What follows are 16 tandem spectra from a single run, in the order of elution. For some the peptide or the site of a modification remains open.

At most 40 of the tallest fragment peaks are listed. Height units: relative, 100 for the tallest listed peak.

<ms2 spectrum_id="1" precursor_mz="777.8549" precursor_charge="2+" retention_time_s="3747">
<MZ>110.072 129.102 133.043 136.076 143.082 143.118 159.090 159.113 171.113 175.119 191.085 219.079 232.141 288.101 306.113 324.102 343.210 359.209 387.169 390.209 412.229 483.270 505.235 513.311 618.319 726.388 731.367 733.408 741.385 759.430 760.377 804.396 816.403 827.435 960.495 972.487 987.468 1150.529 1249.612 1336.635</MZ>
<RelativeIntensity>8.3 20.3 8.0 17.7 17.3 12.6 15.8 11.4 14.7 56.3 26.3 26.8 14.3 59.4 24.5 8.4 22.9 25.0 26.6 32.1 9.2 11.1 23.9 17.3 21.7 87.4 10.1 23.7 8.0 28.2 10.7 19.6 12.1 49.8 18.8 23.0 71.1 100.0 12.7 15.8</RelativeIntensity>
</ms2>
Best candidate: SMSVYC[+57.0215]TPNK[+27.9949]PSR [high]
Cleavages seen: 8 of 12
Source protein: Sarcoplasmic/endoplasmic reticulum calcium ATPase 2 (Atp2a2, O55143)
Position in protein: 493-505
Measured neutral mass: 1553.695 Da
Peaks accounted for: y1 at 175.119, y3 at 359.209, y6 at 726.388, y7 at 827.435, y8 at 987.468, y9 at 1150.529, y10 at 1249.612, y11 at 1336.635, b2 at 219.079, b3 at 306.113, b3-H2O at 288.101, b4-H2O at 387.169, a2 at 191.085, int(YC[+57.0215]) at 324.102, Imm-C(cam) at 133.043, Imm-Y at 136.076

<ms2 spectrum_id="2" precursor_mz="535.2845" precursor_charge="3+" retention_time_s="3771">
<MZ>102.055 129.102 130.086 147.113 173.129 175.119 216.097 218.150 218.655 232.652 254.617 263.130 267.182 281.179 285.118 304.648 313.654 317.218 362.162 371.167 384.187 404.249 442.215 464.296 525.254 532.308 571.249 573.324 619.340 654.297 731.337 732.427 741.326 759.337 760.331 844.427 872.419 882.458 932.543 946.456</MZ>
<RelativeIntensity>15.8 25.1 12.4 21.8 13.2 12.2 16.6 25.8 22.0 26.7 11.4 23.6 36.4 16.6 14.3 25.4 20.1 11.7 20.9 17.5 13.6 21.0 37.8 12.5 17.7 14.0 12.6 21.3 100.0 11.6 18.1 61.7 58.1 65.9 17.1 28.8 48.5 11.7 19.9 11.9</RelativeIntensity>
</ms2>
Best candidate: RGNNT[+27.9949]TSLLSQSVAK [low]; or RGNNTT[+27.9949]SLLSQSVAK [low]
The peaks do not settle the modification site.
Source protein: Cytochrome b-c1 complex subunit 2, mitochondrial (Uqcrc2, Q9DB77)
Position in protein: 301-315
Measured neutral mass: 1602.832 Da
Peaks accounted for under the best match: y1 at 147.113, y2 at 218.150, y3 at 317.218, y4 at 404.249, y5 at 532.308, y6 at 619.340, y7 at 732.427, y9 at 932.543, b4 at 442.215, b7 at 759.337, b8 at 872.419, y1-H2O at 129.102, y1-NH3 at 130.086, b6-H2O at 654.297, b7-H2O at 741.326, b7-H2O 2+ at 371.167, a7 at 731.337, a8 at 844.427, int(SQ) at 216.097

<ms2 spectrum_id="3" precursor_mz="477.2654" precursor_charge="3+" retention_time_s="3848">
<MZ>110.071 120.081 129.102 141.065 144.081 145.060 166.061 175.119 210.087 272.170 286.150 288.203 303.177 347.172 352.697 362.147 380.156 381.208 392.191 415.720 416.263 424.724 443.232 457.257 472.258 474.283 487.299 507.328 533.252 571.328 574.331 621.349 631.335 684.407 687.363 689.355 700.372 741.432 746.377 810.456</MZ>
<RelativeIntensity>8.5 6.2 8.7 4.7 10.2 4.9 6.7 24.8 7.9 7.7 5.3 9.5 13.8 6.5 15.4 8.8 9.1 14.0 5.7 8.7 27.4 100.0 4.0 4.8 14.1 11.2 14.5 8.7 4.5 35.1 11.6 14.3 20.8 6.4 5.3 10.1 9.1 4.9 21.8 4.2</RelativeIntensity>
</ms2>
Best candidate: KPM[+15.9949]VVLGS[+27.9949]SALQR [moderate]; or KPM[+15.9949]VVLGSS[+27.9949]ALQR [very low]; or KP[+15.9949]MVVLGS[+27.9949]SALQR [very low]
The peaks do not settle the modification site.
Source protein: NADH-ubiquinone oxidoreductase 75 kDa subunit, mitochondrial (Ndufs1, Q91VD9)
Position in protein: 471-483
Measured neutral mass: 1428.774 Da
Peaks accounted for under the best match: y1 at 175.119, y2 at 303.177, y3 at 416.263, y4 at 487.299, y5 at 574.331, y6 at 689.355, y7 at 746.377, b4 at 472.258, b5 at 571.328, b6 at 684.407, b7 at 741.432, y2-NH3 at 286.150, b5-CH4SO at 507.328, int(PM[+15.9949]VV) at 443.232

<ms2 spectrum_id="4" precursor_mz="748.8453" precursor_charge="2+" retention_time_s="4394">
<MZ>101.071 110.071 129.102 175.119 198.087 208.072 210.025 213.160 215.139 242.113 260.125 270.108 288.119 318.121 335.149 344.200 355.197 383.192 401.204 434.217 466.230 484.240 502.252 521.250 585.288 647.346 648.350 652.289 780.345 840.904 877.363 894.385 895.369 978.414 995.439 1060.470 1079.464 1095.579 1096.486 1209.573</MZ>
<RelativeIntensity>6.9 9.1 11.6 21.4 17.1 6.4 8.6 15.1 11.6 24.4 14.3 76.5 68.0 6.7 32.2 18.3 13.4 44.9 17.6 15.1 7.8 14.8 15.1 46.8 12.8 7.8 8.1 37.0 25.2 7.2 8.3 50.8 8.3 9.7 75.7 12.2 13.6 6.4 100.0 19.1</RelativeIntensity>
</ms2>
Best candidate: [+27.9949]-TGTLTTNQMSVC[+57.0215]R [moderate]
Measured neutral mass: 1495.676 Da
Peaks accounted for: y1 at 175.119, y2 at 335.149, y3 at 434.217, y4 at 521.250, y5 at 652.289, y6 at 780.345, y7 at 894.385, y8 at 995.439, y9 at 1096.486, y10 at 1209.573, b3 at 288.119, b4 at 401.204, b5 at 502.252, y2-NH3 at 318.121, y7-NH3 at 877.363, y8-NH3 at 978.414, y9-NH3 at 1079.464, b3-H2O at 270.108, b4-H2O at 383.192, b5-H2O at 484.240, b6-H2O at 585.288, a3 at 260.125, int(TL) at 215.139, Imm-Q at 101.071

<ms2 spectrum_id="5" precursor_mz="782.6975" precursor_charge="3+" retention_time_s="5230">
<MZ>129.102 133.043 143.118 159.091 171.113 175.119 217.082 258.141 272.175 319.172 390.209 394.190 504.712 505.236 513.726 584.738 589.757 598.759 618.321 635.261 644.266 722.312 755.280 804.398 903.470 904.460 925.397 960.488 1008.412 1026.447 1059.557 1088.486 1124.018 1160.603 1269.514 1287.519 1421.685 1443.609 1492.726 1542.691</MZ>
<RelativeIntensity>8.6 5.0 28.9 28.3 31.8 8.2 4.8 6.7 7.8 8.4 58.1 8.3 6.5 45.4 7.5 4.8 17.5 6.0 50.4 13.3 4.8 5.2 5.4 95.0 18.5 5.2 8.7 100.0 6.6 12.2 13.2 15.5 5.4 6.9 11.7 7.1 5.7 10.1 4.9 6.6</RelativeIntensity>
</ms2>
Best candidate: VASEQS[+27.9949]SHATC[+57.0215]TVGVWIDAGSR [very low]; or VASEQSS[+27.9949]HATC[+57.0215]TVGVWIDAGSR [very low]; or VAS[+27.9949]EQSSHATC[+57.0215]TVGVWIDAGSR [very low]
The peaks do not settle the modification site.
Source protein: Cytochrome b-c1 complex subunit 1, mitochondrial (Uqcrc1, Q9CZ13)
Position in protein: 59-80
Measured neutral mass: 2345.071 Da
Peaks accounted for under the best match: y1 at 175.119, y3 at 319.172, y4 at 390.209, y5 at 505.236, y6 at 618.321, y7 at 804.398, y8 at 903.470, y9 at 960.488, y10 at 1059.557, y11 at 1160.603, y13 at 1421.685, y14 at 1492.726, y20 2+ at 1088.486, y21 2+ at 1124.018, b2 at 171.113, b3 at 258.141, b9 at 925.397, b10 at 1026.447, b10 2+ at 513.726, b12 at 1287.519, b12 2+ at 644.266, b14 at 1443.609, b14 2+ at 722.312, b15 at 1542.691, y7-NH3 2+ at 394.190, b11-H2O 2+ at 584.738, b12-H2O at 1269.514, b12-H2O 2+ at 635.261, a2 at 143.118, int(SE) at 217.082, Imm-C(cam) at 133.043, Imm-W at 159.091

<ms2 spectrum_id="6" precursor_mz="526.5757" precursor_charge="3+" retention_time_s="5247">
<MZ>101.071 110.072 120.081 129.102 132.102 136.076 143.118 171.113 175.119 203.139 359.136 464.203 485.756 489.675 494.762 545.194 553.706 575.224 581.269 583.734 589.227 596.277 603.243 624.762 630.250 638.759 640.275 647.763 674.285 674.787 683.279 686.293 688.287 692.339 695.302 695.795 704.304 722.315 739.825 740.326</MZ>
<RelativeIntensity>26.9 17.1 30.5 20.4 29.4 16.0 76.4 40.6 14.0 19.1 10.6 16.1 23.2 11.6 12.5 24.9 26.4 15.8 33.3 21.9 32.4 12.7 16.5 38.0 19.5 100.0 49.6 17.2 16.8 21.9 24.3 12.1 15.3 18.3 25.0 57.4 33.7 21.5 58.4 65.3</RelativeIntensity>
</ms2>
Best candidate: VAQGQGEGEVGPEVAL with a calcium ion in place of two protons (+37.947 Da) (unlocalised) [low]
Measured neutral mass: 1576.705 Da
Peaks accounted for: y1 at 132.102, y2 at 203.139, b2 at 171.113, a2 at 143.118, Imm-Q at 101.071

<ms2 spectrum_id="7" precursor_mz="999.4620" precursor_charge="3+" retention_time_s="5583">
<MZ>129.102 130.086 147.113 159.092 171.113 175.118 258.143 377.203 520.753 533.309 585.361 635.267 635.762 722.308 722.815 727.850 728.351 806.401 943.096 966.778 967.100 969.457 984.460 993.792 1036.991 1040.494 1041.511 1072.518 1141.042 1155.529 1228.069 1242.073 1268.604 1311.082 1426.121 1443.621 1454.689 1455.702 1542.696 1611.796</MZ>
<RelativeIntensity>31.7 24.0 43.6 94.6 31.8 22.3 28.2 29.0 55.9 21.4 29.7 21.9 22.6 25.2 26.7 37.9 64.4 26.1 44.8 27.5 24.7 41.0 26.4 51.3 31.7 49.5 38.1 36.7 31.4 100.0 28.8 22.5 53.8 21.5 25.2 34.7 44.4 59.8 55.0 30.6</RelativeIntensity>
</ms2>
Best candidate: VAS[+27.9949]EQSSHATC[+57.0215]TVGVWIDAGSRYETEK [very low]; or VASEQS[+27.9949]SHATC[+57.0215]TVGVWIDAGSRYETEK [very low]; or VASEQSS[+27.9949]HATC[+57.0215]TVGVWIDAGSRYETEK [very low]
The peaks do not settle the modification site.
Measured neutral mass: 2995.364 Da
Peaks accounted for under the best match: y1 at 147.113, y3 at 377.203, y8 at 969.457, y9 at 1040.494, y9 2+ at 520.753, y10 at 1155.529, y11 at 1268.604, y12 at 1454.689, y12 2+ at 727.850, b2 at 171.113, b14 at 1443.621, b14 2+ at 722.308, b15 at 1542.696, y1-H2O at 129.102, y1-NH3 at 130.086, b12-H2O 2+ at 635.267, b12-NH3 2+ at 635.762, a3 at 258.143, prec-NH3 3+ at 993.792, Imm-W at 159.092, b14 2+ iso1 at 722.815, y12 2+ iso1 at 728.351, y12 iso1 at 1455.702

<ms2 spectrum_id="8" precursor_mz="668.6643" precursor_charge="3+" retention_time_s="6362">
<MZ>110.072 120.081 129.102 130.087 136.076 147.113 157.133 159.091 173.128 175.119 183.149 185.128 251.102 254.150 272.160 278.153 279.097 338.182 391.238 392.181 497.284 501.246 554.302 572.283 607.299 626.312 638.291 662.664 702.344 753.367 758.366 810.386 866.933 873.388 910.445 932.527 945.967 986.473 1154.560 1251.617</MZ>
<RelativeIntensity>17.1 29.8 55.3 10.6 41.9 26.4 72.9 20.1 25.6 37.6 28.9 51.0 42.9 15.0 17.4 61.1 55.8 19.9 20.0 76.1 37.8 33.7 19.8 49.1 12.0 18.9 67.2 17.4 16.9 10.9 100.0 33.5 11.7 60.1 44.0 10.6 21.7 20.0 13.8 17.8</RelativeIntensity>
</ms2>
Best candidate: LASLSEKPPAIDWAYYR plus an aluminium ion in place of three protons (+23.958 Da), site not determined [high]
Source protein: ATP synthase peripheral stalk subunit d, mitochondrial (Atp5pd, Q9DCX2)
Position in protein: 42-58
Measured neutral mass: 2002.971 Da
Peaks accounted for: y1 at 175.119, y2 at 338.182, y3 at 501.246, y4 at 572.283, y5 at 758.366, y6 at 873.388, y7 at 986.473, y9 at 1154.560, y10 at 1251.617, y10 2+ at 626.312, b2 at 185.128, b3 at 272.160, b7 at 753.367, b3-H2O at 254.150, a2 at 157.133, prec-H2O 3+ at 662.664, Imm-Y at 136.076, Imm-W at 159.091

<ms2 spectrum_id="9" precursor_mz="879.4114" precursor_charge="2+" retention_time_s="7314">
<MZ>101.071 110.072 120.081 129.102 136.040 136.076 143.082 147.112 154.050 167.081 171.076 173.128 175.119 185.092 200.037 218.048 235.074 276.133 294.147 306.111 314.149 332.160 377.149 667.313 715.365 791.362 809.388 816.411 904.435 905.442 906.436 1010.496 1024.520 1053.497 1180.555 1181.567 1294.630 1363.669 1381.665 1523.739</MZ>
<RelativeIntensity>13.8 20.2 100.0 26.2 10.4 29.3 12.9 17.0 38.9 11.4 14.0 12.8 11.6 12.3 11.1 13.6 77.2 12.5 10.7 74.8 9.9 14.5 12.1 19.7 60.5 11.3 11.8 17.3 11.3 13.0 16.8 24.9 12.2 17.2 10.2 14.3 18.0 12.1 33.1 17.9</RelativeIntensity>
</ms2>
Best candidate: SM[+15.9949]AASGNLGHTPFLD[-18.0106]EL [very low]; or SM[+15.9949]AASGNLGHTPFLDE[-18.0106]L [very low]
The peaks do not settle the modification site.
Measured neutral mass: 1756.808 Da
Peaks accounted for under the best match: y6 at 715.365, y7 at 816.411, y9 at 1010.496, y12 at 1294.630, y13 at 1381.665, y15 at 1523.739, b2 at 235.074, b3 at 306.111, b4 at 377.149, y13-H2O at 1363.669, b2-CH4SO at 171.076, int(AA) at 143.082, Imm-H at 110.072, Imm-F at 120.081

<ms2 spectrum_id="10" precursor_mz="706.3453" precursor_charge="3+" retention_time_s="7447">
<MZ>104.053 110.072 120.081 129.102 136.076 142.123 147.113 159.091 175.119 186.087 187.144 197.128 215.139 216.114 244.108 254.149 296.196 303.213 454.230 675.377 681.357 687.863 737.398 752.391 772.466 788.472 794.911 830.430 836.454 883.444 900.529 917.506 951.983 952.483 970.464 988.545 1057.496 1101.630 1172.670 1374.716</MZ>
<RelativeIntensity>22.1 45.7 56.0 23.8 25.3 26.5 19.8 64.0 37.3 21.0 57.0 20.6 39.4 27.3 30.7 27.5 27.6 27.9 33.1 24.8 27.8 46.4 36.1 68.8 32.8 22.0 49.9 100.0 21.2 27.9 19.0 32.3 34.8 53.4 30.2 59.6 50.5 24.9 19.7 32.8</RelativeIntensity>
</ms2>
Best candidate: none found
Measured neutral mass: 2116.014 Da

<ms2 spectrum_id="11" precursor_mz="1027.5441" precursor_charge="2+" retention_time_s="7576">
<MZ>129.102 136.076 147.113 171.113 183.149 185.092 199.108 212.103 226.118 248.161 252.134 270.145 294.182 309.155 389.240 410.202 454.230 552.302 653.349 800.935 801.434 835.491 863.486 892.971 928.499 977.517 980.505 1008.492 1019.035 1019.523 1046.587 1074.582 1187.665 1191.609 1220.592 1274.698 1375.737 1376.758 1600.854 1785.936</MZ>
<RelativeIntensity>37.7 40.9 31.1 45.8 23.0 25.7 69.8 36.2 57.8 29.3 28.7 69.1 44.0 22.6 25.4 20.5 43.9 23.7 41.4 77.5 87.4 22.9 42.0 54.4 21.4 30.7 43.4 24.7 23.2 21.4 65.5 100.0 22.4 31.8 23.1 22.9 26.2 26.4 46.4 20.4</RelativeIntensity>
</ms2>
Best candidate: TPAPSPQTSLPNPITYLT[+27.9949]K [low]
Measured neutral mass: 2053.074 Da
Peaks accounted for: y1 at 147.113, y3 at 389.240, y4 at 552.302, y5 at 653.349, y7 at 863.486, y9 at 1074.582, y10 at 1187.665, y11 at 1274.698, y12 at 1375.737, y14 at 1600.854, y14 2+ at 800.935, y16 2+ at 892.971, y17 2+ at 928.499, b2 at 199.108, b3 at 270.145, b5 at 454.230, b10 at 980.505, b12 at 1191.609, y1-H2O at 129.102, b3-H2O at 252.134, a2 at 171.113, prec-NH3 2+ at 1019.035, int(PS) at 185.092, int(PN) at 212.103, int(PQ) at 226.118, int(PNP) at 309.155, int(PSPQ) at 410.202, Imm-Y at 136.076, y14 2+ iso1 at 801.434

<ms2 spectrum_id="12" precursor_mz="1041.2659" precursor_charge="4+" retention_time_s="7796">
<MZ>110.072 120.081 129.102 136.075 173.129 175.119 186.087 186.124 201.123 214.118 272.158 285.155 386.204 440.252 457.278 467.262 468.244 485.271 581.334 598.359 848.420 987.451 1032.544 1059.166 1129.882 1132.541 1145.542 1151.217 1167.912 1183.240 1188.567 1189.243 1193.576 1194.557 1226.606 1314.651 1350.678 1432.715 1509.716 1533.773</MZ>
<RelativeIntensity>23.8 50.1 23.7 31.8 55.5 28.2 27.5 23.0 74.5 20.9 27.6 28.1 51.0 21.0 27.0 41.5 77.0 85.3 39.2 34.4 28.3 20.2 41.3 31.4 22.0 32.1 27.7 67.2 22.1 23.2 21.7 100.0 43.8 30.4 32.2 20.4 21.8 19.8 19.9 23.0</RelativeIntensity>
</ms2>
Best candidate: SLANVILGGYGTTS[+27.9949]TAGGKPMEISGTHTEINLDNAVEM[+15.9949]IR [very low]; or SLANVILGGYGTT[+27.9949]STAGGKPMEISGTHTEINLDNAVEM[+15.9949]IR [very low]; or SLANVILGGYGT[+27.9949]TSTAGGKPMEISGTHTEINLDNAVEM[+15.9949]IR [very low]; or SLANVILGGYGTTST[+27.9949]AGGKPMEISGTHTEINLDNAVEM[+15.9949]IR [very low]
The peaks do not settle the modification site.
Measured neutral mass: 4161.034 Da
Peaks accounted for under the best match: y1 at 175.119, y7 at 848.420, y12 at 1432.715, y13 at 1533.773, y21 2+ at 1193.576, y24 2+ at 1314.651, y33 3+ at 1151.217, y35 3+ at 1226.606, b2 at 201.123, b3 at 272.158, b4 at 386.204, b5 at 485.271, b6 at 598.359, b5-H2O at 467.262, b5-NH3 at 468.244, b6-NH3 at 581.334, a2 at 173.129, a5 at 457.278, int(AN) at 186.087, int(GK) at 186.124, int(NV) at 214.118, int(ANV) at 285.155, Imm-H at 110.072, Imm-Y at 136.075

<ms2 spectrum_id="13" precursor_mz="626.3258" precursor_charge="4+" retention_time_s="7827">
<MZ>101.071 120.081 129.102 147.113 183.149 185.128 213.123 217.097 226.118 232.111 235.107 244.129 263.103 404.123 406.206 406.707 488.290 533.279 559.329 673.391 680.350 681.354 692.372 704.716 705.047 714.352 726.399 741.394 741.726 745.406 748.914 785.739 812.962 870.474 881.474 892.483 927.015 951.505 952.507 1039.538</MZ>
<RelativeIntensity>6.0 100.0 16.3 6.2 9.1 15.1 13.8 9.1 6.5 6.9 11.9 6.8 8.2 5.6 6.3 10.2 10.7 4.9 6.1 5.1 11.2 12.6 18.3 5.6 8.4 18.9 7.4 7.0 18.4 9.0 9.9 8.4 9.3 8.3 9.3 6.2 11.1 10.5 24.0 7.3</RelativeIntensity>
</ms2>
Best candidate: FDQC[+57.0215]VLDKLGWVRPDLGQLS[+27.9949]K [high]
Cleavages seen: 10 of 20
Source protein: NADH dehydrogenase [ubiquinone] 1 alpha subcomplex subunit 8 (Ndufa8, Q9DCJ5)
Position in protein: 107-127
Measured neutral mass: 2501.274 Da
Peaks accounted for: y1 at 147.113, y6 at 673.391, y12 2+ at 692.372, y13 2+ at 748.914, y14 2+ at 812.962, y15 2+ at 870.474, y16 2+ at 927.015, y18 3+ at 704.716, y20 3+ at 785.739, b2 at 263.103, y1-H2O at 129.102, y2-H2O at 244.129, a2 at 235.107, int(DQC[+57.0215]) at 404.123, Imm-Q at 101.071, Imm-F at 120.081, y18 3+ iso1 at 705.047

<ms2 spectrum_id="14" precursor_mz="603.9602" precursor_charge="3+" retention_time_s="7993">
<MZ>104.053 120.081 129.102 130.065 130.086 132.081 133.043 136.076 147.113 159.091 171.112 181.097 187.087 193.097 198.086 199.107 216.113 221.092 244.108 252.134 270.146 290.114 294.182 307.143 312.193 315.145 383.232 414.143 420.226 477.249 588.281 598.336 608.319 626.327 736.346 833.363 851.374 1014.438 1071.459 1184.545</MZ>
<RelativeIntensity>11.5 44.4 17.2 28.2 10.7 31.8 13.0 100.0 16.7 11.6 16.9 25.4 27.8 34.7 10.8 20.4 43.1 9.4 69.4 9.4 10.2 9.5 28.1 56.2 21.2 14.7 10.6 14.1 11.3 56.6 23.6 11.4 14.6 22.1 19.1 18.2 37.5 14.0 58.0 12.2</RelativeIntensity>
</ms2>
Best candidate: GWAPTLIGYS[+27.9949]MQGLC[+57.0215]K [high]
Cleavages seen: 11 of 15
Source protein: Solute carrier family 25 member 3 (Slc25a3, Q8VEM8)
Position in protein: 117-132
Measured neutral mass: 1808.859 Da
Peaks accounted for: y1 at 147.113, y2 at 307.143, y3 at 420.226, y4 at 477.249, y6 at 736.346, y7 at 851.374, y8 at 1014.438, y9 at 1071.459, y10 at 1184.545, b2 at 244.108, b3 at 315.145, b6 at 626.327, y1-H2O at 129.102, y1-NH3 at 130.086, y2-NH3 at 290.114, y5-NH3 at 588.281, y7-H2O at 833.363, b6-H2O at 608.319, a2 at 216.113, a6 at 598.336, int(IG) at 171.112, int(PT-H2O) at 181.097, int(GY-CO) at 193.097, int(PT) at 199.107, int(GY) at 221.092, int(APT-H2O) at 252.134, int(APT) at 270.146, int(PTL-H2O) at 294.182, int(PTL) at 312.193, Imm-M at 104.053, Imm-C(cam) at 133.043, Imm-Y at 136.076, Imm-W at 159.091

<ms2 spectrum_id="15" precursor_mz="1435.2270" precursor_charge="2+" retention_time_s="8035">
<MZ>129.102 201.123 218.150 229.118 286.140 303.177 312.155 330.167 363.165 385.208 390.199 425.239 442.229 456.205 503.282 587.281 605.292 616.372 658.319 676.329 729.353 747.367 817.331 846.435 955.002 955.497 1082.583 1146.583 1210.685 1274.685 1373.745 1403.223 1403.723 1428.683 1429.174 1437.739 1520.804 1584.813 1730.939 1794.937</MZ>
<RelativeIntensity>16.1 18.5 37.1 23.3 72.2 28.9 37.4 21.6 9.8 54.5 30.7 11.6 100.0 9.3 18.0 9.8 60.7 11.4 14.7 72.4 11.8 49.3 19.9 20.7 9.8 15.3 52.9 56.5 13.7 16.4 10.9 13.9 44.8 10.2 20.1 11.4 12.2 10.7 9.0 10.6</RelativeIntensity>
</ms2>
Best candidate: [+27.9949]-SLGVGYAAVDNPIFYKPNTAM[+15.9949]LLGDAK [high]
Cleavages seen: 18 of 26
Source protein: NAD(P) transhydrogenase, mitochondrial (Nnt, Q61941)
Position in protein: 1044-1070
Measured neutral mass: 2868.439 Da
Peaks accounted for: y2 at 218.150, y4 at 390.199, y5 at 503.282, y6 at 616.372, y11 at 1146.583, y12 at 1274.685, y13 at 1437.739, y14 at 1584.813, y16 at 1794.937, y17 2+ at 955.002, b2 at 229.118, b3 at 286.140, b4 at 385.208, b5 at 442.229, b6 at 605.292, b7 at 676.329, b8 at 747.367, b9 at 846.435, y1-H2O at 129.102, y11-CH4SO at 1082.583, y12-CH4SO at 1210.685, y13-CH4SO at 1373.745, y14-CH4SO at 1520.804, y16-CH4SO at 1730.939, b6-H2O at 587.281, b7-H2O at 658.319, b8-H2O at 729.353, a2 at 201.123, prec-CH4SO 2+ at 1403.223, int(GYAA) at 363.165, y17 2+ iso1 at 955.497, prec-CH4SO 2+ iso1 at 1403.723

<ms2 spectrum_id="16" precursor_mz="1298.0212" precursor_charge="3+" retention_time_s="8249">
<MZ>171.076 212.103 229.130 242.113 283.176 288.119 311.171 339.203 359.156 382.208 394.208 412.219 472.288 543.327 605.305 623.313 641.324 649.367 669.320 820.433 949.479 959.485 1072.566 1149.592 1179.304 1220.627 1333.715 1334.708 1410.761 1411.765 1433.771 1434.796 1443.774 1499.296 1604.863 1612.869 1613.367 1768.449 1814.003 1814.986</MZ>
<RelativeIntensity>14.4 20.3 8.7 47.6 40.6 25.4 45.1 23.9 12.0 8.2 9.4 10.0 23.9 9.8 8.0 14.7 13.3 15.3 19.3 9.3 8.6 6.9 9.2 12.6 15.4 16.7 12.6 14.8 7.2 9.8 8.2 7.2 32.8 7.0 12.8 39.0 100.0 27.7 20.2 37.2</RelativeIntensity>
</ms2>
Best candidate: no confident match
Measured neutral mass: 3891.042 Da

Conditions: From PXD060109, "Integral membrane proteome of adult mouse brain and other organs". Derived from Mus musculus. Sample details: genotype: wild type; material: heart; extract: integral membrane fraction (carbonate-extracted); time: adult. Proteins were cut into peptides with trypsin.